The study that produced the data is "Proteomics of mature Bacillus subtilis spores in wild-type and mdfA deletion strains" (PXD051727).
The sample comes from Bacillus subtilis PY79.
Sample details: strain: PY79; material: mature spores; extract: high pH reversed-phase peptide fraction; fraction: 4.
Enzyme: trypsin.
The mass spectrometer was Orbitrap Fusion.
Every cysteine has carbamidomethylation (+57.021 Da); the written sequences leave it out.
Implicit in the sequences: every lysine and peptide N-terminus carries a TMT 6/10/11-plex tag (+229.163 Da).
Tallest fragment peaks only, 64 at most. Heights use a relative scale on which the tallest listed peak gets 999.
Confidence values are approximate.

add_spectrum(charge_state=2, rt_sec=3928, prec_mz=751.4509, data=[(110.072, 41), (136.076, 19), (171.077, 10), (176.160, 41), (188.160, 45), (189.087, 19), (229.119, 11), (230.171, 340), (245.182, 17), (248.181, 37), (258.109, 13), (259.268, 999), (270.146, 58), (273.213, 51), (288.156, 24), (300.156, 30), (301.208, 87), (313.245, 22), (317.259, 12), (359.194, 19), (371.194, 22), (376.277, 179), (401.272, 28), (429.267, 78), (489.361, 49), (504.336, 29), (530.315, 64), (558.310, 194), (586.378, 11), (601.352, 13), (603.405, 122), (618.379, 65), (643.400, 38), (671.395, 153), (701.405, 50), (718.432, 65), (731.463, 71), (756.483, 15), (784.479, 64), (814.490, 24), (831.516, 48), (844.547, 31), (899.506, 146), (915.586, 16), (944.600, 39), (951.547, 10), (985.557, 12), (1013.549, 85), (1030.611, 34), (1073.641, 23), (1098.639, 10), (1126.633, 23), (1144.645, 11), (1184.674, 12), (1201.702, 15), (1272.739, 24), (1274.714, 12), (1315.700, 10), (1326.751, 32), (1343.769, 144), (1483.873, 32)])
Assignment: AQELIN(+0.98)NLK (near certain)
Mods: deamidation on N6
Molecular formula: C61[13C]8H118N14[15N]2O20
Theoretical neutral mass: 1500.8917 Da
Intensity explained: 52%
Order taken from the database: none
Peak annotations: int. IN(+0.98) (229.119), intact tag (230.171), int. QE (258.109), a1+ (273.213), b1+ (301.208), int. QEL (371.194), y1+ (376.277), a2+ (401.272), b2+ (429.267), y2+ (489.361), a3+ (530.315), b3+ (558.310), y3-NH3+ (586.378), y8++ (601.352), y3+ (603.405), a4+ (643.400), b4+ (671.395), y4-NH3+ (701.405), y4+ (718.432), a5+ (756.483), b5+ (784.479), y5-NH3+ (814.490), y5+ (831.516), b6+ (899.506), y6+ (944.600), a7+ (985.557), b7+ (1013.549), y7+ (1073.641), a8+ (1098.639), b8+ (1126.633), y8-NH3+ (1184.674), y8+ (1201.702)